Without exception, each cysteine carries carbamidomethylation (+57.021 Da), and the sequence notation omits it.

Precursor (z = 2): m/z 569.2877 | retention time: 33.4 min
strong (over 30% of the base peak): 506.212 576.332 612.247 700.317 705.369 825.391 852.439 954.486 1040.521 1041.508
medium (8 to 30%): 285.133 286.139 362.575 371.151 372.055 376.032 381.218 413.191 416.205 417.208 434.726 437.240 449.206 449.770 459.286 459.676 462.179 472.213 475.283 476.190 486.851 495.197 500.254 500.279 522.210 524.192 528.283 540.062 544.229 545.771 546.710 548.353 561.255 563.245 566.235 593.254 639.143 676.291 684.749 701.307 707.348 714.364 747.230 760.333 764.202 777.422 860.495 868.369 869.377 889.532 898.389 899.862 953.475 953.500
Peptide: PSTFETQSLK (tentative, 50%); PSTFETQSIK (tentative, 50%)
The I/L forms fit the peaks equally well.
Precursor neutral mass: 1136.561 Da
Matched peaks, taking the likeliest candidate: 286.139 (b3), 475.283 (y4), 544.229 (b5-H2O), 576.332 (y5), 705.369 (y6), 852.439 (y7), 953.500 (y8), 1040.521 (y9)

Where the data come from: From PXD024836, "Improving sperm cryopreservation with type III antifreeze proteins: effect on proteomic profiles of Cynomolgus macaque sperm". Proteins were cut into peptides with trypsin. The peptides were measured on timsTOF Pro.